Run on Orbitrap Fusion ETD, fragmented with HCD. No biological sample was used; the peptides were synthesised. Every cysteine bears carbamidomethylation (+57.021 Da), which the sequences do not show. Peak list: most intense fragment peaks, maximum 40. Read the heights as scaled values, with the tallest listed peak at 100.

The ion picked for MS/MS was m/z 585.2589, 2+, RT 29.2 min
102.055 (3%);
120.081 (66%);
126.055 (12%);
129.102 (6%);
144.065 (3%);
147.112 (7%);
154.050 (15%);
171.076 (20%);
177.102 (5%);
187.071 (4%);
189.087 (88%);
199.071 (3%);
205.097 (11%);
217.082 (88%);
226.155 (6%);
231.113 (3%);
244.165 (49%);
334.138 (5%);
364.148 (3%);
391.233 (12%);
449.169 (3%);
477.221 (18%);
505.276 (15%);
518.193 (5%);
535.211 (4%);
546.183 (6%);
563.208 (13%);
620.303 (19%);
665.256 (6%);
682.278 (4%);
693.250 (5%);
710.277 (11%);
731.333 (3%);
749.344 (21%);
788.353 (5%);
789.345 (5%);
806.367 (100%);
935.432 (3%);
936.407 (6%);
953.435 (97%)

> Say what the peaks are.
147.112 [y1 +K], 244.165 [y2 +P], 391.233 [y3 +F], 505.276 [y4 +N], 620.303 [y5 +D], 749.344 [y6 +E], 806.367 [y7 +G], 953.435 [y8 +F], 477.221 [y8^2], 217.082 [b2 +SE], 364.148 [b3 +F], 129.102 [y1-H2O], 226.155 [y2-H2O], 731.333 [y6-H2O], 788.353 [y7-H2O], 789.345 [y7-NH3], 935.432 [y8-H2O], 936.407 [y8-NH3], 199.071 [b2-H2O], 189.087 [a2], 177.102 [FG-CO internal], 187.071 [GE internal], 205.097 [FG internal], 334.138 [EFG internal], 449.169 [FGED internal], 102.055 [immonium E], 120.081 [immonium F]

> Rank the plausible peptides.
SEFGEDNFPK
Estimated probability: 99%

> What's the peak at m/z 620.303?
Assignment for m/z 620.303: y5, i.e. the last 5 residues (DNFPK), charge 1+.

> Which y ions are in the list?
y1, y2, y3, y4, y5, y6, y7 and y8.

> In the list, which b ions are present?
b2 and b3.

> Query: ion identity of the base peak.
Ion: y7. m/z: 806.367. Corresponds to the last 7 residues (GEDNFPK), charge 1+.